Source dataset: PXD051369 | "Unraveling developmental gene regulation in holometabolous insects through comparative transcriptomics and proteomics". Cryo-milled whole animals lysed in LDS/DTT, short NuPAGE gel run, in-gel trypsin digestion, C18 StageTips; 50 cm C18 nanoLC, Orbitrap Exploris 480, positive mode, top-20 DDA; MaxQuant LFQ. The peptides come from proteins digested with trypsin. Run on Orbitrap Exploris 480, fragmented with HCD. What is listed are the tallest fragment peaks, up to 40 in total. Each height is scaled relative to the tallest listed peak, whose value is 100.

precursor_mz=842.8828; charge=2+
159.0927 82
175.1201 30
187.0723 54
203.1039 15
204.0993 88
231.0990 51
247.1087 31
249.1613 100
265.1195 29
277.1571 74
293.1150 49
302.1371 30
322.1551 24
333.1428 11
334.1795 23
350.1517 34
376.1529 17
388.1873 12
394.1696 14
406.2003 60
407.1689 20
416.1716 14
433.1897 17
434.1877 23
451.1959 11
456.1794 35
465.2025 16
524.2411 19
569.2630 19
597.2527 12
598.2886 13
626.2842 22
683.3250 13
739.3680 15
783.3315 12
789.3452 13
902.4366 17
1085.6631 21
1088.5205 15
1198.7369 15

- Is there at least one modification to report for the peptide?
  No reportable modification.

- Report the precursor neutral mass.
  1683.751 Da, the result of (m/z minus 1.00728) times 2.

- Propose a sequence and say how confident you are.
  1) LYEYLGYWYTEAN - 0.99

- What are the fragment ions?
    249.1613 a2
  204.0993 y2
  159.0927 immonium W
  277.1571 b2
  406.2003 b3
  187.0723 y2-NH3
  231.0990 int. TE
  293.1150 int. YE
  456.1794 int. YEY
  350.1517 int. YW
  247.1087 int. YT-H2O
  302.1371 int. TEA
  265.1195 int. YT
  322.1551 int. YW-CO
  334.1795 int. YLG
  434.1877 y4
  569.2630 b4
  902.4366 b7
  465.2025 int. YTEA
  1088.5205 b8
  203.1039 int. TE-CO
  739.3680 b6
  597.2527 y5
  388.1873 b3-H2O
  783.3315 y6
  333.1428 y3

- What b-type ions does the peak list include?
  b2, b3, b4, b6, b7 and b8.

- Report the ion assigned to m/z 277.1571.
  It is b2 at m/z 277.1571: the first 2 residues (LY), charge 1+.

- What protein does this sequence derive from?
  Vitellogenin (VG, Q27309), residues 1365 to 1377; number of other genes with the same peptide: 1.